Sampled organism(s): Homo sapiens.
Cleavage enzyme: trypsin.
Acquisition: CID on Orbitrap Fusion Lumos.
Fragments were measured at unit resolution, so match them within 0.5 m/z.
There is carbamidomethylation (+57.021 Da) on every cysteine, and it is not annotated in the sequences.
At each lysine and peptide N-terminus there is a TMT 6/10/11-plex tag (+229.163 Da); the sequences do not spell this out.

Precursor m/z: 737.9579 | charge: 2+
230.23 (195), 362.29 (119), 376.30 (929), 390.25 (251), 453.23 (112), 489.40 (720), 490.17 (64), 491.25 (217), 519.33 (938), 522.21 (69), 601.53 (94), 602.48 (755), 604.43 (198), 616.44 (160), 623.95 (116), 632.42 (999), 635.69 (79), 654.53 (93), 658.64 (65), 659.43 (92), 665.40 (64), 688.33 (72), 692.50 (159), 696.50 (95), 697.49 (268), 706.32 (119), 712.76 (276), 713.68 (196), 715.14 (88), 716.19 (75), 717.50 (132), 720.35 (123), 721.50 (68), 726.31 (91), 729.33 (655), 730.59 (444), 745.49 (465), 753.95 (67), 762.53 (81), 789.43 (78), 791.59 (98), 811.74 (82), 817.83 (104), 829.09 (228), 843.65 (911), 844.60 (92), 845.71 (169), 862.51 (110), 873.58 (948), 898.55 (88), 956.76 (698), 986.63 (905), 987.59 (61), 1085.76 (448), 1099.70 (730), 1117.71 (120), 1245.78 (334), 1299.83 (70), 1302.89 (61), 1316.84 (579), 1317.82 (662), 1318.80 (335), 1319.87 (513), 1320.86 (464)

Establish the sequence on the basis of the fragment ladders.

The precursor, m/z 737.9579 with charge state 2+, has neutral mass 1473.901 Da.

y ions: C-terminus first, starting mass water plus a proton (19.018):
y1 376.30: +357.28 = K(+229.16)
y2 489.40: +113.10 = L/I
y3 602.48: +113.08 = L/I
y4 730.59: +128.11 = Q
y5 843.65: +113.06 = L/I
y6 956.76: +113.11 = L/I
y7 1085.76: +129.00 = E
Subtracting the last y ion from MH+: 389.15 = C(+57.02) with the terminal +229.16

b fragments, read from the N-terminus, starting with one proton (1.007):
b1 390.25: +389.24 = C(+57.02) with the terminal +229.16
b2 519.33: +129.08 = E
b3 632.42: +113.09 = L/I
b4 745.49: +113.07 = L/I
b5 873.58: +128.09 = Q
b6 986.63: +113.05 = L/I
b7 1099.70: +113.07 = L/I
From: last b ion; to: whole peptide (MH+ - H2O); difference: 357.20 = K(+229.16)

Sequence matched: CEILQLLK (theoretical mass 1473.899 Da). The steps do not tell L from I, so the letters chosen there are not shown by the ladders.

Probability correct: 99%
Peak annotations: {"376.30": "y1", "489.40": "y2", "602.48": "y3", "730.59": "y4", "843.65": "y5", "956.76": "y6", "1085.76": "y7", "390.25": "b1", "519.33": "b2", "632.42": "b3", "745.49": "b4", "873.58": "b5", "986.63": "b6", "1099.70": "b7", "362.29": "a1", "491.25": "a2", "604.43": "a3", "717.50": "a4", "729.33": "prec-H2O(2+)", "844.60": "y5 isotope", "987.59": "b6 isotope"}